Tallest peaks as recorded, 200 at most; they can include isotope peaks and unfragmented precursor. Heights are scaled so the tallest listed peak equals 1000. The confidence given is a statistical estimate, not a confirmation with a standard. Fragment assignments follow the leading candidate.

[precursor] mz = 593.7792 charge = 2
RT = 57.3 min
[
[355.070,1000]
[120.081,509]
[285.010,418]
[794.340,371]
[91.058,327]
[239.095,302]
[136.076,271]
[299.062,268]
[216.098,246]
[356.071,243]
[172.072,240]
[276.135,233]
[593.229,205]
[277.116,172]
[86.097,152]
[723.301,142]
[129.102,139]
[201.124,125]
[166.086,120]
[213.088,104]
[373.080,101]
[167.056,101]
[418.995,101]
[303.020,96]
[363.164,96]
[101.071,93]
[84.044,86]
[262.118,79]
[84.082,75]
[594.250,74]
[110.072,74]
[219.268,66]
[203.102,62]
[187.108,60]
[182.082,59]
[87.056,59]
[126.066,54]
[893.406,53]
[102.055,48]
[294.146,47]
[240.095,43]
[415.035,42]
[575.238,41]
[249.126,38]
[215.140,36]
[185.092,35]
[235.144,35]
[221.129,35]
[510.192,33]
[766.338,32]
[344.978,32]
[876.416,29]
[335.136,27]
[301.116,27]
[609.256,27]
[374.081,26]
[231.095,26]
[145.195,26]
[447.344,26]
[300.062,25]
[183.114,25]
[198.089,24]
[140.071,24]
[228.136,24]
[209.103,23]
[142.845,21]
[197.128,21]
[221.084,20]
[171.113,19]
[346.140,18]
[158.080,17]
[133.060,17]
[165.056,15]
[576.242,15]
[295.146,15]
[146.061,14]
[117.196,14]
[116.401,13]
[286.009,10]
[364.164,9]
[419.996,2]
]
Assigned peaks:
166.086	y1+ +F
294.146	y2+ +Q
209.103	b2+ +AH
510.192	b5+ +DGE
609.256	b6+ +V
723.301	b7+ +N
794.340	b8+ +A
893.406	b9+ +V
276.135	y2-H2O+
277.116	y2-NH3+
84.044	immonium E-H2O
87.056	immonium N
101.071	immonium Q
102.055	immonium E
110.072	immonium H
120.081	immonium F
295.146	y2+ isotope
Putative peptide: AHDGEVNAVQF (confidence 0.99)
Modifications: none
Calculated monoisotopic mass: 1185.5415 Da
Intensity explained: 26%
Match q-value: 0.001
Protein match: Autophagy-related protein 16-1 (ATG16L1, Q676U5)
Residues: 320-330
Taxon: Homo sapiens

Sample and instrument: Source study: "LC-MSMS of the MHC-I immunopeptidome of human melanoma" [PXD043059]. The sample was obtained from Homo sapiens. Experimental condition: extract: MHC class I immunoprecipitated peptides. The spectra come from peptides that were not subjected to protease digestion. The mass spectrometer used for acquisition was orbitrap.